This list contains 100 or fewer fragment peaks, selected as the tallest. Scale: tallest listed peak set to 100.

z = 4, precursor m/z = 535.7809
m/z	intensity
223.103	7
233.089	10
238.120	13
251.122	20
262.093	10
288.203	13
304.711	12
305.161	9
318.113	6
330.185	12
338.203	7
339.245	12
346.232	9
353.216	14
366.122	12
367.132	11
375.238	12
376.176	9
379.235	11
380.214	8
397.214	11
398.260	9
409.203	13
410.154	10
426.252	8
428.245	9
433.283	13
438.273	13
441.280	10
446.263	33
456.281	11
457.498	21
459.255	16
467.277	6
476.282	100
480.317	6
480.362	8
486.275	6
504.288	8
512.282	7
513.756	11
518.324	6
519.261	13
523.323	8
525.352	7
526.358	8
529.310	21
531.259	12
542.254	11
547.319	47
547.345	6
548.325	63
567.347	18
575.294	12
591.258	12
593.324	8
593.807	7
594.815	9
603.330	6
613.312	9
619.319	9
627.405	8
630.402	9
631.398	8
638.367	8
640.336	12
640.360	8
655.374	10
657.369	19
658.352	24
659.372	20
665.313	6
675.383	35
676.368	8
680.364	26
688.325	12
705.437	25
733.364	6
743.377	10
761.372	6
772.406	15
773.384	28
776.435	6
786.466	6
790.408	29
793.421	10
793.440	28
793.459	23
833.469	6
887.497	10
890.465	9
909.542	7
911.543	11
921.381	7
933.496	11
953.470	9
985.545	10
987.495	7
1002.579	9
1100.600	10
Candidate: YDPSLKPLSVSYDQATSLR, probability 90%
Elemental formula: C95H150N24O32
Monoisotopic mass: 2139.0848 Da
Precursor mass error: +4.5 ppm
Intensity explained: 28%
Bonds covered: 8 of 18
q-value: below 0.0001
Species: Homo sapiens
Observed mass: 2139.094 Da
Order not shown by the fragments: Y1-V10, L18-R19
Peak assignments:
* 288.20 = y2
* 375.24 = y3
* 476.28 = y4
* 547.32 = y5
* 675.38 = y6
* 790.41 = y7
* 953.47 = y8
* 1100.60 = b10
* 733.36 = b13++
* 459.26 = y4-NH3
* 529.31 = y5-H2O
* 657.37 = y6-H2O
* 658.35 = y6-NH3
* 773.38 = y7-NH3
* 523.32 = internal-PSLKP

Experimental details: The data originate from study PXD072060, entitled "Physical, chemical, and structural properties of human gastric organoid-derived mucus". The study's record names Homo sapiens and Sus scrofa domesticus. The sample was digested using trypsin. Data were collected on Bruker Daltonics timsTOF series.